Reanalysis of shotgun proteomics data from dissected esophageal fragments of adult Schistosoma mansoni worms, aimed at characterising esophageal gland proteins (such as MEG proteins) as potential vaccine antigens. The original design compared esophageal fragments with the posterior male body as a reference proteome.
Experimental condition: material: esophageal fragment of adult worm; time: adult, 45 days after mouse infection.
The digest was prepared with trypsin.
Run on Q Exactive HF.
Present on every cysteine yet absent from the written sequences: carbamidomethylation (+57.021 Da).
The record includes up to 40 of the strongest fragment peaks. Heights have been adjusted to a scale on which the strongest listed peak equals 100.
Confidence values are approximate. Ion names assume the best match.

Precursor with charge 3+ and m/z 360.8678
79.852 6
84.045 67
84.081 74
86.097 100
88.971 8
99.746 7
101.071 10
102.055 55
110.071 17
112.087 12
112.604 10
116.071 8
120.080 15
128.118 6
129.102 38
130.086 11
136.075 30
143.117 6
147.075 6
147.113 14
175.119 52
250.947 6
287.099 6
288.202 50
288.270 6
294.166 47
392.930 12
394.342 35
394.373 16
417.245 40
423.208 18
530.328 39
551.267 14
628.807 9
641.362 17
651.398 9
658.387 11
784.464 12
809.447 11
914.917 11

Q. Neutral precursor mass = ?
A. Taking the proton mass 1.00728 off the m/z and then multiplying by 3 gives 1079.582 Da.

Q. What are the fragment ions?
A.
- 175.119: y1 +R
- 288.202: y2 +I
- 417.245: y3 +E
- 530.328: y4 +L
- 658.387: y5 +Q
- 294.166: b2 +RH
- 423.208: b3 +E
- 551.267: b4 +Q
- 641.362: y5-17
- 84.045: imm(E-18)
- 86.097: imm(L/I)
- 101.071: imm(Q)
- 102.055: imm(E)
- 110.071: imm(H)
- 112.087: imm(R-17)

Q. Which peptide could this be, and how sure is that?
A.
* RHEQLEIR [99%]

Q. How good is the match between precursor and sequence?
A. -1.9 ppm, based on a calculated m/z of 360.8685.